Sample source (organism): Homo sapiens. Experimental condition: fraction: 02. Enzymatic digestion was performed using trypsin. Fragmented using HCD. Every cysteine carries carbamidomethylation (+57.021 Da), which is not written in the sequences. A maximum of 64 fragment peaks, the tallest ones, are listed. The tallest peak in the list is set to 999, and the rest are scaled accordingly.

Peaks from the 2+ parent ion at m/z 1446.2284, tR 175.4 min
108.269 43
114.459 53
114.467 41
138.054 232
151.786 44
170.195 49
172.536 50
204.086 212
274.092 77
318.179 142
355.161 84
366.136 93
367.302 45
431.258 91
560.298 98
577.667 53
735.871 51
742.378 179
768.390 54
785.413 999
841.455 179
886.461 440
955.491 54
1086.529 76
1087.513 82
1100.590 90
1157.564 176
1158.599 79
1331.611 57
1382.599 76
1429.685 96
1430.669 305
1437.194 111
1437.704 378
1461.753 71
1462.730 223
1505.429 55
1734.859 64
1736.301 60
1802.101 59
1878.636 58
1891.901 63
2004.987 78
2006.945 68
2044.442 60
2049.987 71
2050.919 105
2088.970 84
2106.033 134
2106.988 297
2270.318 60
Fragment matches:
318.179 y3
355.161 int. PQE
431.258 y4
560.298 y5
742.378 b6
768.390 y7-NH3
785.413 y7
841.455 b7
886.461 y8
955.491 b8
1086.529 b9
1100.590 y10
1157.564 b10
1429.685 b13
1437.194 prec-NH3++
1437.704 prec-NH3++ 13C
1461.753 y13
1891.901 b17
2004.987 b18
2049.987 y19
2088.970 b19-NH3
2106.033 b19
Peptide call: IVQTYHVNMAGTNPYTTITPQEINGK with an M+1 precursor
ID confidence: high
Lower-ranked matches: none in contention
PTMs: none
Explained intensity: 58%
Backbone bonds with an ion: 13 of 25
Protein match: Alpha-actinin-1 (ACTN1, P12814)
Residues: 578-603
Species: Homo sapiens
Measured neutral mass: 2890.442 Da (M+1 peak)
Residues the ladder does not order: I1-H6, G11-N13, P14-T16, P20-Q21, N24-K26